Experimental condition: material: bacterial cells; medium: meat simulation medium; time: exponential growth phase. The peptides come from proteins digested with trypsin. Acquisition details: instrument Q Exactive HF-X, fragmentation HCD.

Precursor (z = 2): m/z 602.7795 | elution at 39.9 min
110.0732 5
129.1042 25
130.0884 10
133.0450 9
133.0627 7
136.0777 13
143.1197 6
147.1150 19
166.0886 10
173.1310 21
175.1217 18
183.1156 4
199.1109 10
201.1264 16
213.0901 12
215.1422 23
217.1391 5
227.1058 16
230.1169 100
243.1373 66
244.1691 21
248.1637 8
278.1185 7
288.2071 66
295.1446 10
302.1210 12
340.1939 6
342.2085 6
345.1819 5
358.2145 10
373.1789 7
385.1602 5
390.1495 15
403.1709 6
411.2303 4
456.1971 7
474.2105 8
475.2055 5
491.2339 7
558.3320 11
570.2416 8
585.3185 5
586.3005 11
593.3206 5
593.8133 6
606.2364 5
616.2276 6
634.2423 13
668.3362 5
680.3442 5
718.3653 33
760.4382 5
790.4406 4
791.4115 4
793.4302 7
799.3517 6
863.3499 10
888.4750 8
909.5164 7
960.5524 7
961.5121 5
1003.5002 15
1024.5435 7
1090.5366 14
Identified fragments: 230.1169 y2+; 243.1373 b2+; 215.1422 a2+; 390.1495 y3+; 634.2423 int PGM[Oxidation]TAC[Carbamidomethyl]; 302.1210 int PGM[Oxidation]; 213.0901 y2-NH3+; 863.3499 y8+; 133.0450 immonium C(cam); 474.2105 int PGM[Oxidation]TA; 133.0627 y1+; 342.2085 b3+; 403.1709 int PGM[Oxidation]T; 799.3517 y8-CH4SO+
Call: LEVPGM[Oxidation]TAC[Carbamidomethyl]PN
Probability correct: 0.80
Other contenders: LEVP[Oxidation]GMTAC[Carbamidomethyl]PN (0.20)
The fragments leave the site open.
Species: Brochothrix thermosphacta; Observed mass: 1203.544 Da